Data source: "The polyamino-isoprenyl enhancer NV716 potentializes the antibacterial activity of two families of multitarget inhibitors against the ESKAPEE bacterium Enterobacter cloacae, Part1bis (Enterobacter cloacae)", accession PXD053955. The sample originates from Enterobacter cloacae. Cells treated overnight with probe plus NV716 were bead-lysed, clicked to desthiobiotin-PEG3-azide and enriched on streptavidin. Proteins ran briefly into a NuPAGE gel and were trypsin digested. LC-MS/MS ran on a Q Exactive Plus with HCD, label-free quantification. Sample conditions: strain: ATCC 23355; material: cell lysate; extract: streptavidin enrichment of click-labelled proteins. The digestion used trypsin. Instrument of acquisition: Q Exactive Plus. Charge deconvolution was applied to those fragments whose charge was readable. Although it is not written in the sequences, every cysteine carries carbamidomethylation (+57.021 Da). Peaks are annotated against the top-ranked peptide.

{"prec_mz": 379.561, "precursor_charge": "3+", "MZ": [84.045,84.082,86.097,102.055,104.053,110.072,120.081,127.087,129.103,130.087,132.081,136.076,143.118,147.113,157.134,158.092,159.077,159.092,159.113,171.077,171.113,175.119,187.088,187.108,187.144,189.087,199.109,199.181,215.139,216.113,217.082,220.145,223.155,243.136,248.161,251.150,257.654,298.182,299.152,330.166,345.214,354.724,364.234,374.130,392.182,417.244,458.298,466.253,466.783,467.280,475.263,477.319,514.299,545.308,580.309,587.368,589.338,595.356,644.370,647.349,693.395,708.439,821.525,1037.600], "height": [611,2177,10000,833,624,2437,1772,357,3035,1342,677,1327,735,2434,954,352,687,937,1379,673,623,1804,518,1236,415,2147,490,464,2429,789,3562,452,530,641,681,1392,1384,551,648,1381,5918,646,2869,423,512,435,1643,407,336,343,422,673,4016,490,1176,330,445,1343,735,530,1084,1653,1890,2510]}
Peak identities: 147.113 [y_1]; 248.161 [y_2]; 345.214 [y_3]; 458.298 [y_4]; 595.356 [y_5]; 298.182 [y_5++]; 708.439 [y_6]; 354.724 [y_6++]; 821.525 [y_7]; 1037.600 [y_9]; 187.108 [b_2]; 129.103 [y_1-H2O]; 130.087 [y_1-NH3]; 466.783 [y_8-H2O++]; 159.113 [a_2]; 171.113 [internal PT-CO]; 189.087 [internal SE-CO]; 199.109 [internal PT]; 215.139 [internal EL-CO]; 217.082 [internal SE]; 223.155 [internal LH-CO]; 243.136 [internal EL]; 251.150 [internal LH]; 330.166 [internal SEL]; 364.234 [internal LLH]; 477.319 [internal LLHI]; 84.045 [Imm-E-H2O]; 84.082 [Imm-K-NH3]; 86.097 [Imm-L/I]; 102.055 [Imm-E]; 110.072 [Imm-H]; 467.280 [y_8-H2O++ isotope]
Match: VSELLHIPTK
How sure: 99%
Modified residues: none | Matched intensity: 69% | Cleavages seen: 9 of 9 | Stretches of unproven order: none